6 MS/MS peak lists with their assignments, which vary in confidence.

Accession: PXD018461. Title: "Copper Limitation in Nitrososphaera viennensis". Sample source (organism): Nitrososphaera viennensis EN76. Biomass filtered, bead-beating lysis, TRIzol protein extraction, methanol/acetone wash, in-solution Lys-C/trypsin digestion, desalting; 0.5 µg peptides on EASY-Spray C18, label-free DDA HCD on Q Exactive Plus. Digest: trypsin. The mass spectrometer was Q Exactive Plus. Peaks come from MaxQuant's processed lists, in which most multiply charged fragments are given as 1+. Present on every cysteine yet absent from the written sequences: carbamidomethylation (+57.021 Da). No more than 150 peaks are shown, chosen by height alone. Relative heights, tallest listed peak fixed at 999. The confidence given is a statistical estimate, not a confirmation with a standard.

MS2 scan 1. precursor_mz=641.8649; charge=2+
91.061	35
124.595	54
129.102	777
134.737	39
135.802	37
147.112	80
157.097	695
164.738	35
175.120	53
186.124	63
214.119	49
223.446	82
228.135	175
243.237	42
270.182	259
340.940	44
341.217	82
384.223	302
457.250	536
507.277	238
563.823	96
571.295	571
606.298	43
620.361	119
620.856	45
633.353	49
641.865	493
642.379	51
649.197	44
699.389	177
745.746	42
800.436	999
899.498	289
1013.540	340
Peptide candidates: unidentified

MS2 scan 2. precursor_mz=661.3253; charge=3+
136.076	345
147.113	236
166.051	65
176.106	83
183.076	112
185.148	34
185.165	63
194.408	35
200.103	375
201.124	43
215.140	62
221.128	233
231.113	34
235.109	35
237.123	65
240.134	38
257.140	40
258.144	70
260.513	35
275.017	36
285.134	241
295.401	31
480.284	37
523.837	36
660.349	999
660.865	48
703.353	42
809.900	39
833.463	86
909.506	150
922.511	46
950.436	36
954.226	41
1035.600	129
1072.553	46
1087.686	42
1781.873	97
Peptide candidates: unassigned

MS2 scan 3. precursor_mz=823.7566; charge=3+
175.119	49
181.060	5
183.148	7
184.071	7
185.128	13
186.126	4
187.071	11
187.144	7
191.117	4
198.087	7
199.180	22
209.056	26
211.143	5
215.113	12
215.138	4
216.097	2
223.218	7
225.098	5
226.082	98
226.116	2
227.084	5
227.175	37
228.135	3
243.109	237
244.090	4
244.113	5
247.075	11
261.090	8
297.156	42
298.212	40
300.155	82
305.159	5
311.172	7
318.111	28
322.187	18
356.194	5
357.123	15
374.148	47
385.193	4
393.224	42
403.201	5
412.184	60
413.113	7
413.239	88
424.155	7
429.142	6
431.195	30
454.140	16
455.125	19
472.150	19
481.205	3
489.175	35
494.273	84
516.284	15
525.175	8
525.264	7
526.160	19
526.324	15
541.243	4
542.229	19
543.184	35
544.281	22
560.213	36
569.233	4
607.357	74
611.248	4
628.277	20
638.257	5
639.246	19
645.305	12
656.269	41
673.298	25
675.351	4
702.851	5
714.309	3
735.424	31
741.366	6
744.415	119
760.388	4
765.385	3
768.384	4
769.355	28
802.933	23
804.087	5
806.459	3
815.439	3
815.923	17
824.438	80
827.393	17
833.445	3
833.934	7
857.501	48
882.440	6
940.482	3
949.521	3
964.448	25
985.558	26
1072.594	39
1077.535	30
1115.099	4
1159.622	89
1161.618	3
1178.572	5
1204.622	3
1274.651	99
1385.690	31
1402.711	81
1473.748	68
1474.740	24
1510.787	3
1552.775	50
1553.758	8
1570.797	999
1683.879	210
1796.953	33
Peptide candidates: none found

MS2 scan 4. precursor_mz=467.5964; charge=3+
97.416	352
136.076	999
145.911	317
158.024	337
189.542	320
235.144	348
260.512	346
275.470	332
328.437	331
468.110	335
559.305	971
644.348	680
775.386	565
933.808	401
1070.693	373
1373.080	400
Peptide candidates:
1) LGIDVKDEKVER | 85%
2) other | 15%
Chemical formula: C60H105N17O21
Calculated mass: 1399.7671 Da
Protein match: Aminotransferase (aspC, A0A060HHE7)
Stretches of unproven order: G2-I3, D4-K6, D7-R12
Fragment annotation:
* 559.305 = y9++
* 644.348 = y11++
* 775.386 = y6+

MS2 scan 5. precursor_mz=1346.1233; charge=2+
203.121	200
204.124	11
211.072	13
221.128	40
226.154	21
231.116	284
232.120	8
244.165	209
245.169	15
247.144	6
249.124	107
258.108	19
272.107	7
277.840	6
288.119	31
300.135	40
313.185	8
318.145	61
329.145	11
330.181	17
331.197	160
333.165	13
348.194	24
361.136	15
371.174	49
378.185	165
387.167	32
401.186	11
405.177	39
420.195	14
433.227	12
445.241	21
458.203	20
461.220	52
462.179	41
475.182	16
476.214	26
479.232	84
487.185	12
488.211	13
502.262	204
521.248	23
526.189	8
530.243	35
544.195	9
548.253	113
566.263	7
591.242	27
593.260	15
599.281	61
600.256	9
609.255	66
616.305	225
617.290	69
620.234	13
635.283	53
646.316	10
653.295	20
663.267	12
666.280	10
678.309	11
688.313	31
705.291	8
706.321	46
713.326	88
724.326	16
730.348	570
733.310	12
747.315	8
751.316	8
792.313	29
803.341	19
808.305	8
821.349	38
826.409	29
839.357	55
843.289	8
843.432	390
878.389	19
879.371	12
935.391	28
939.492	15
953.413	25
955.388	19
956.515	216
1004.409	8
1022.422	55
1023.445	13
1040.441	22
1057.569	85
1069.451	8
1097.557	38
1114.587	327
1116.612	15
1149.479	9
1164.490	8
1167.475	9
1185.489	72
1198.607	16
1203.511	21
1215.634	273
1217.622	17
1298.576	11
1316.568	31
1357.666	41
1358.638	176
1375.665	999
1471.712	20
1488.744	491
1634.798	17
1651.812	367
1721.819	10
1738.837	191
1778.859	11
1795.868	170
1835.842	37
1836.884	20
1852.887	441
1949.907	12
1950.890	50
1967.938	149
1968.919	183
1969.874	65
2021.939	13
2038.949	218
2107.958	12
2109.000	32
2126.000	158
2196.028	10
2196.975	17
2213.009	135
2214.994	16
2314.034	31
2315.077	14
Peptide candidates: unidentified

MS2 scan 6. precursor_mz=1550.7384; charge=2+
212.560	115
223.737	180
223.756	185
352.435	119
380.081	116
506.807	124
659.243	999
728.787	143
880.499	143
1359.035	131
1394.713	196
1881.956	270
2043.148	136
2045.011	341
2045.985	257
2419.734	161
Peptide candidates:
1) M(ox)SSSNSNSCSVVLLELGIAAFDGAGNAVASR | 60%
2) other | 40%
Fragment annotation:
* 2043.148 = y21+